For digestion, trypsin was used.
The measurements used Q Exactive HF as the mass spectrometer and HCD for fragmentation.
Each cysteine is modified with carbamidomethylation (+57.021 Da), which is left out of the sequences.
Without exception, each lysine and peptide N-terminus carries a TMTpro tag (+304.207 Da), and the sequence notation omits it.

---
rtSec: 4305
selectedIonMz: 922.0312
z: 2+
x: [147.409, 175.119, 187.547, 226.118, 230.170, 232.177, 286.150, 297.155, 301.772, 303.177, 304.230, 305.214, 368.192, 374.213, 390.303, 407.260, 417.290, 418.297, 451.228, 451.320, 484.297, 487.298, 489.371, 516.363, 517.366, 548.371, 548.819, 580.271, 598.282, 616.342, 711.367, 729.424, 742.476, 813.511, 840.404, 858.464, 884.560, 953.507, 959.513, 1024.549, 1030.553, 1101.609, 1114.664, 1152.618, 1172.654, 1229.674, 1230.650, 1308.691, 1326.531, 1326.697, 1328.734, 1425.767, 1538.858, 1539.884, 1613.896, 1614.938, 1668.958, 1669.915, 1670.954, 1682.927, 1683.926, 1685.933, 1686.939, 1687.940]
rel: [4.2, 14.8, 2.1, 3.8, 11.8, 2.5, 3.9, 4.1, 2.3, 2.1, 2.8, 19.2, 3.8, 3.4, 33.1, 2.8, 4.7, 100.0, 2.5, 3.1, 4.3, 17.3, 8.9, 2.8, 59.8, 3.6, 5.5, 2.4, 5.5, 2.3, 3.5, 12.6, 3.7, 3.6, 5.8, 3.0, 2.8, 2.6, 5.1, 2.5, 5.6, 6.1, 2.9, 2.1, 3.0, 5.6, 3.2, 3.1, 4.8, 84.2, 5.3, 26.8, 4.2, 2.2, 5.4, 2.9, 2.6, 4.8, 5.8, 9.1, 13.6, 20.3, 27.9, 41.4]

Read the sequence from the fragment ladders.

The neutral mass calculated from the precursor m/z 922.0312 and charge 2+ is 1842.048 Da.

Reading from the C-terminal end, the y series starts at water plus a proton (19.018):
y1 175.119: +156.101 = R
y2 303.177: +128.058 = Q
y3 374.213: +71.036 = A
y4 487.298: +113.085 = L/I
y5 616.342: +129.044 = E
y6 729.424: +113.082 = L/I
y7 858.464: +129.040 = E
y8 959.513: +101.049 = T
y9 1030.553: +71.040 = A
y 1326.697: +296.144 = unidentified residues
y 1425.767: +99.070 = V
MH+ - last y ion: 417.29 = L/I with the terminal +304.21

From the N-terminus, the b series, with one proton (1.007) as its origin:
b1 418.297: +417.290 = L/I with the terminal +304.21
b2 517.366: +99.069 = V
b 742.476: +225.110 = possibly P + Q
b 813.511: +71.035 = A
b 1668.958: +855.447 = unidentified residues
From the final b ion to the whole peptide (MH+ minus water): 156.09 = R

Putting the steps together: LV<225.110>AATELELAQR. This is not a full sequence. L = Leu or Ile.

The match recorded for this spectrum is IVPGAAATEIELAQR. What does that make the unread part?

225.110: PGA, 225.111 by calculation
Peptide mass: 1842.054 Da (calculated).

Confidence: 99%
Peak assignments: 175.119 y1; 303.177 y2; 374.213 y3; 487.298 y4; 616.342 y5; 729.424 y6; 858.464 y7; 959.513 y8; 1030.553 y9; 1326.697 y13; 1425.767 y14; 418.297 b1; 517.366 b2; 742.476 b5; 813.511 b6; 1668.958 b14; 286.150 y2-NH3; 1308.691 y13-H2O; 390.303 a1; 489.371 a2; 226.118 int PGA; 297.155 int PGAA; 368.192 int PGAAA; 305.214 tag ion